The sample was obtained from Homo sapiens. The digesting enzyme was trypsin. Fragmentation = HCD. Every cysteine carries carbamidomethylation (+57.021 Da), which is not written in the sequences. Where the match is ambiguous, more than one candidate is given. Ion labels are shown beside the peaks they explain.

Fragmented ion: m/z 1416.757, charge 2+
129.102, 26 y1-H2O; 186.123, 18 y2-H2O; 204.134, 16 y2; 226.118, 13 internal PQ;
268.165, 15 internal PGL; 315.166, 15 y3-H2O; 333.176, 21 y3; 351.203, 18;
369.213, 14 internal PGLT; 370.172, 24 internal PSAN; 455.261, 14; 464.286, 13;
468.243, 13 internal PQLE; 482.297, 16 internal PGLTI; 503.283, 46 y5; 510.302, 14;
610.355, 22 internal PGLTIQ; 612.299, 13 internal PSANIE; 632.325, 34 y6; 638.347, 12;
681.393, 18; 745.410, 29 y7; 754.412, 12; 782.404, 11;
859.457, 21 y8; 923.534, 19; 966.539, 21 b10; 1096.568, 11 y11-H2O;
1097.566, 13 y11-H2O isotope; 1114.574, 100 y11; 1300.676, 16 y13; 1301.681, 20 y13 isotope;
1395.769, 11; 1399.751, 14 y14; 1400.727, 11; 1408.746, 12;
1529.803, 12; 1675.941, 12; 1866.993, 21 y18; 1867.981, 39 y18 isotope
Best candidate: (carb)-GGKPGLTIQAPQLEVSVPSANIEGLEGK
Confidence in the match: 0.80
Lower-ranked matches: GGK(carb)PGLTIQAPQLEVSVPSANIEGLEGK (confidence 0.10)
The peaks do not settle the modification site.
Source protein: Neuroblast differentiation-associated protein AHNAK (AHNAK, Q09666)
Neutral mass: 2831.499 Da